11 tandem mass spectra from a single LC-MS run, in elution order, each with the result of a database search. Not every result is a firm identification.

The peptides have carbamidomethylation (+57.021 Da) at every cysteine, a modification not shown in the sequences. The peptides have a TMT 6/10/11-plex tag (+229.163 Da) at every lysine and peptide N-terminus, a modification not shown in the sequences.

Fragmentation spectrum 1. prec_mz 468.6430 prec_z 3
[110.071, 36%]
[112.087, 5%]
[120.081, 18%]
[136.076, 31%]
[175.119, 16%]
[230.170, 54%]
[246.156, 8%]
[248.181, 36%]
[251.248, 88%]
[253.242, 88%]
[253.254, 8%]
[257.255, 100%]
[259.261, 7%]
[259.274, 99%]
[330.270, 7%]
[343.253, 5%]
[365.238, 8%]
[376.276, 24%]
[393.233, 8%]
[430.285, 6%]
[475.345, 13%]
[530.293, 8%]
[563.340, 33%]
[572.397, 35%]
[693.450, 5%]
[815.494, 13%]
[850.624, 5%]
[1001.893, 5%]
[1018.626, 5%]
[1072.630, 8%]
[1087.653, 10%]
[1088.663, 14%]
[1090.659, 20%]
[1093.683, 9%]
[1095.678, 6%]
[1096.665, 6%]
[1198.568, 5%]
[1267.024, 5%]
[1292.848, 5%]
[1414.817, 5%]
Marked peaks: 112.087 -> imm(R-NH3) | 136.076 -> imm(Y) | 230.170 -> intact tag | 365.238 -> a1 | 376.276 -> y1 | 393.233 -> b1 | 475.345 -> y2 | 563.340 -> b3 | 572.397 -> y3 | 815.494 -> b5-NH3
Candidate: YLGLRPVK (leaning, 80%)

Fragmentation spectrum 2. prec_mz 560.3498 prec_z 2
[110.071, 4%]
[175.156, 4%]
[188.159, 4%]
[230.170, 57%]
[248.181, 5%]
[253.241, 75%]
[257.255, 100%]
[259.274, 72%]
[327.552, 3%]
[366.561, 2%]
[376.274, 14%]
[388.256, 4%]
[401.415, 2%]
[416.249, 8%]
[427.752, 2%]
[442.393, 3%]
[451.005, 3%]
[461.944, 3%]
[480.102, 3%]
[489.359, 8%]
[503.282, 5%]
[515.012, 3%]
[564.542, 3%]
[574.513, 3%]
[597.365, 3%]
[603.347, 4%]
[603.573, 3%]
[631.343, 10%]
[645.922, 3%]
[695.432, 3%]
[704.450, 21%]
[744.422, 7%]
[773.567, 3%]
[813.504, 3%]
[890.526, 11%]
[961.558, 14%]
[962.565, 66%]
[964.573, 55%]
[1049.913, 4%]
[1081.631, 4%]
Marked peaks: none made
Candidate: unknown

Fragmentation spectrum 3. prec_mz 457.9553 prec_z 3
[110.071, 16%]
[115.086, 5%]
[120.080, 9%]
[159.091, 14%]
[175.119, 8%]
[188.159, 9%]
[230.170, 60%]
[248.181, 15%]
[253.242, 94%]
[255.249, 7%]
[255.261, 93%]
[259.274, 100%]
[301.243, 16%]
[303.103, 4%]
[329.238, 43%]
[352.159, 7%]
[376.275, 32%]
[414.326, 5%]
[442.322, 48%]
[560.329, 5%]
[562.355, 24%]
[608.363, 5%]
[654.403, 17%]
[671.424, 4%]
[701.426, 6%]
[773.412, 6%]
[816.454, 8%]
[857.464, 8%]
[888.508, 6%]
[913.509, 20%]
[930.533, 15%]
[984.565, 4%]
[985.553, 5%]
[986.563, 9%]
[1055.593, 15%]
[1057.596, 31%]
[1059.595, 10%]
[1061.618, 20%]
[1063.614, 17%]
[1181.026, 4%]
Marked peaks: 159.091 -> imm(W) | 230.170 -> intact tag | 301.243 -> a1 | 329.238 -> b1 | 376.275 -> y1 | 414.326 -> a2 | 442.322 -> b2 | 562.355 -> y2 | 654.403 -> b4 | 701.426 -> y3-NH3 | 816.454 -> y4-NH3 | 913.509 -> y5-NH3 | 930.533 -> y5
Candidate: VIPDRWK (fairly confident, 85%)
Modified residues: only the fixed ones
Formula: C59[13C]8H108N14[15N]2O14
Theoretical neutral mass: 1370.8440 Da
Precursor error: +0.1 ppm
Bonds covered: 5 of 6
Source protein: RIB43A-like with coiled-coils protein 2 (MGAL_10B031858, A0A8B6FBZ7)

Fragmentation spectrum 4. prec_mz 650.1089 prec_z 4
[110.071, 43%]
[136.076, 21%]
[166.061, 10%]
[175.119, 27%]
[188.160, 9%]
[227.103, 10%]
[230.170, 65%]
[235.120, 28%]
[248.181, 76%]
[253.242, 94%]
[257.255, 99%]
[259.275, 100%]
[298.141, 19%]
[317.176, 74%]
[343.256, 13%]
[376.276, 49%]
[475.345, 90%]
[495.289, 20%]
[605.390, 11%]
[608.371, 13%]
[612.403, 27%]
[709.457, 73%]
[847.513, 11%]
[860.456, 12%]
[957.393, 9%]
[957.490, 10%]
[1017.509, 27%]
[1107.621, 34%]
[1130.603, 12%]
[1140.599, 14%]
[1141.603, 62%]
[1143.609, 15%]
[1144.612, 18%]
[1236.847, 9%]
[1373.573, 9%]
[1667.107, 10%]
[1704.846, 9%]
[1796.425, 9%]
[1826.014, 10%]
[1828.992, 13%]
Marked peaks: none made
Candidate: no peptide assigned

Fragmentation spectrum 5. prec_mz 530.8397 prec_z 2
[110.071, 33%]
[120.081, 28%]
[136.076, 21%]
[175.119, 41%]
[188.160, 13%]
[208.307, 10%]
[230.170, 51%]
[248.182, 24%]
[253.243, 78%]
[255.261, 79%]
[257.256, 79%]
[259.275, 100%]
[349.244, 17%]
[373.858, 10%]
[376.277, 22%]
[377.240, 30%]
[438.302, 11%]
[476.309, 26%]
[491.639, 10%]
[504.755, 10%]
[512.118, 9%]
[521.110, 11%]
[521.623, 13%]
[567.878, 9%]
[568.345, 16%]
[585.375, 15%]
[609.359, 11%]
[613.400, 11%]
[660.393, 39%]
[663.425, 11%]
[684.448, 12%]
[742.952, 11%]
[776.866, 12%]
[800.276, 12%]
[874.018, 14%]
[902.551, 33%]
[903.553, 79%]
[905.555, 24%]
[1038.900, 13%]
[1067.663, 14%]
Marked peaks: 120.081 -> imm(F) | 175.119 -> y1 | 230.170 -> intact tag | 349.244 -> a1 | 377.240 -> b1 | 476.309 -> b2 | 568.345 -> y5-NH3 | 585.375 -> y5 | 660.393 -> b4 | 684.448 -> y6
Candidate: FVPSIIR (doubtful, 25%) or FVPSILR (doubtful, 25%)
Mass alone cannot separate the I and L versions.

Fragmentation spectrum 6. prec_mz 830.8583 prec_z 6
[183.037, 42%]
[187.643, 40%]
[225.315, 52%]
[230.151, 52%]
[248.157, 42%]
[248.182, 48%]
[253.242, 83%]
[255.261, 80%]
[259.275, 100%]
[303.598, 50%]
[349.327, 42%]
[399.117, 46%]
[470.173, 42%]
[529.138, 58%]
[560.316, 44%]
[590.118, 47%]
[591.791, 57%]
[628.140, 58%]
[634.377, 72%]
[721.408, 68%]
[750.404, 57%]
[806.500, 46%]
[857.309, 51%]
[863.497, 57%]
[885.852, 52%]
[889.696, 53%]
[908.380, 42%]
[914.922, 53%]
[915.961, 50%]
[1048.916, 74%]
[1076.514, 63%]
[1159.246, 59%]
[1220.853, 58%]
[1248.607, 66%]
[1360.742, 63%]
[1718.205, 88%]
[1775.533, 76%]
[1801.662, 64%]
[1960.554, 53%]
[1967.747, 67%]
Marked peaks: none made
Candidate: unknown

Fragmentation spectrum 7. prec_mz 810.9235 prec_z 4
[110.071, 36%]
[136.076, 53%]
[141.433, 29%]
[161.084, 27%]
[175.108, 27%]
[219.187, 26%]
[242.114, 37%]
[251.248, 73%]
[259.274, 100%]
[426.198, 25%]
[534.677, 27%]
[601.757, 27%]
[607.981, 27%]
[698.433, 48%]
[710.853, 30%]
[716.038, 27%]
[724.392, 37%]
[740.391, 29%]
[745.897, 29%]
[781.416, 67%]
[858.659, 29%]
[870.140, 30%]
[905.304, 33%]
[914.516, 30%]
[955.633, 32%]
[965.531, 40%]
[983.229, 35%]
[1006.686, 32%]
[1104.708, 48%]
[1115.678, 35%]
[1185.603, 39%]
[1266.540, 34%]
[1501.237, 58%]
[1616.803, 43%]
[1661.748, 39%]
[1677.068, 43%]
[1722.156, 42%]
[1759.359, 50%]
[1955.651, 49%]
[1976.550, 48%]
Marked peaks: none made
Candidate: none found

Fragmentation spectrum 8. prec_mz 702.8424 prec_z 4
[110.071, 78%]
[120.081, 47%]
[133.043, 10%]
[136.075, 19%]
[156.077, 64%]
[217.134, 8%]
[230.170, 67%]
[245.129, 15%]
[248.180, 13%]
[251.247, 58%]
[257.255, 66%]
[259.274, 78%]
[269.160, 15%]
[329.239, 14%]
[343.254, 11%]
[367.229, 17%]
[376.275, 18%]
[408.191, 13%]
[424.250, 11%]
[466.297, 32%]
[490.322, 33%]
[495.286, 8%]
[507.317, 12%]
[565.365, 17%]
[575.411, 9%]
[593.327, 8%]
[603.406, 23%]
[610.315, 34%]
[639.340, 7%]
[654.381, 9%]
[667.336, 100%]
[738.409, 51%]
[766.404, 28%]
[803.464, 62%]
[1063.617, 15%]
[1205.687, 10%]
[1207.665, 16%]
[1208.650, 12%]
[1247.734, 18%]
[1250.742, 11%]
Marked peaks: 110.071 -> imm(H) | 120.081 -> imm(F) | 136.075 -> imm(Y) | 156.077 -> y1 | 230.170 -> intact tag | 269.160 -> y2 | 367.229 -> b1 | 408.191 -> internal PFY | 424.250 -> b2 | 495.286 -> b3 | 610.315 -> b4 | 639.340 -> a5 | 667.336 -> b5 | 738.409 -> a6 | 766.404 -> b6
Candidate: HGADGVPPFYIHTM[Oxidation]STFTGFMLH (leaning, 65%) or HGADGVPPFYIHTMSTFTGFM[Oxidation]LH (doubtful, 25%)
The fragments leave the site open.

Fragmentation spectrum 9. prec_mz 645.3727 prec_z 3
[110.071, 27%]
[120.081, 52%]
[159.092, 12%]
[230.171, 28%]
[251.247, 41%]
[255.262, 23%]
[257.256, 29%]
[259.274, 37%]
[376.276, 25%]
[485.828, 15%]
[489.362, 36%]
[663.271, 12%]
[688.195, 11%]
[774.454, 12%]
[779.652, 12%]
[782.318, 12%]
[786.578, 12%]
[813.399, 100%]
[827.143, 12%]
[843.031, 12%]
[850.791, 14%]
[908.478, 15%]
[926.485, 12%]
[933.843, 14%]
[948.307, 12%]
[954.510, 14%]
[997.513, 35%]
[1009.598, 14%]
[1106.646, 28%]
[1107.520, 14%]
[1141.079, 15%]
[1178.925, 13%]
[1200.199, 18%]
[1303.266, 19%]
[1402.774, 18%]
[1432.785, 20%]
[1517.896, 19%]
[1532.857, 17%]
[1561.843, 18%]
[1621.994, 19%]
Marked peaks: 120.081 -> imm(F) | 230.171 -> intact tag | 376.276 -> y1 | 489.362 -> y2 | 813.399 -> b5 | 908.478 -> b6-H2O | 926.485 -> b6 | 997.513 -> b7
Candidate: GYTFDIAFTSLLK (fairly confident, 90%)
Modified residues: only the fixed ones
Formula: C87[13C]8H146N16[15N]2O24
Theoretical neutral mass: 1933.0966 Da
Precursor error: -0.2 ppm
Bonds covered: 5 of 12
Source protein: phosphoglycerate mutase (2,3-diphosphoglycerate-dependent) (MGAL_10B040287, A0A8B6FA55)

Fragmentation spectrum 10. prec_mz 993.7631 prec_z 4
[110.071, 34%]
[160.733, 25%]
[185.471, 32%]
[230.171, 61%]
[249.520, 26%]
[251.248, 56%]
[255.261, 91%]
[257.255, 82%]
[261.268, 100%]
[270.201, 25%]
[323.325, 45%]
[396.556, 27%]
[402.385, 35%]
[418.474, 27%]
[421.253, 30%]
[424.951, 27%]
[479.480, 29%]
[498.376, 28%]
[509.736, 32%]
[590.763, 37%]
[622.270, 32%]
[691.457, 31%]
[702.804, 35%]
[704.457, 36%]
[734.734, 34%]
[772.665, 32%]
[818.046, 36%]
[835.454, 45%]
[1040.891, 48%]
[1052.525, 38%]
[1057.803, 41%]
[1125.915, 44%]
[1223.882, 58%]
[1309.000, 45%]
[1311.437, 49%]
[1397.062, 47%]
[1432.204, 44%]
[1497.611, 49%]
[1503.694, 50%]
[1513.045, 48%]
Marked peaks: none made
Candidate: unknown

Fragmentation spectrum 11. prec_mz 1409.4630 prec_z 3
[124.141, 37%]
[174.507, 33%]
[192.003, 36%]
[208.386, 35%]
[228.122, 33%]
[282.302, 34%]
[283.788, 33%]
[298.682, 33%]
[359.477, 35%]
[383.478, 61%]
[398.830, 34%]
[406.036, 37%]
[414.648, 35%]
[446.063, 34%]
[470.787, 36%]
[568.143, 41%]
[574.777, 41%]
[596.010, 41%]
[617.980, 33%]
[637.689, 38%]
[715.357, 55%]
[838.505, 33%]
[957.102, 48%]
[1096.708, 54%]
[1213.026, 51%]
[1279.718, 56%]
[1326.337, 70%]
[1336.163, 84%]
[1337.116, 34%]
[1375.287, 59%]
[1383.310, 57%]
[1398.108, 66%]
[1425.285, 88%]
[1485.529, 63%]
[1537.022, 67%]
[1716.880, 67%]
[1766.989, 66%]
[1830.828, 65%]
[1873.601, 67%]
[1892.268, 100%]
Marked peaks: none made
Candidate: not identified

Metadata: The origin of the sample is Mytilus galloprovincialis. Experimental condition: run type: fraction series; material: gills; mixed conditions: control, solvent control (acetone) and TDCPP 10 µg/L at 7 and 28 days; extract: high pH reversed-phase peptide fraction; fraction: fraction 8. enzyme=trypsin. Measured on LTQ Orbitrap Elite.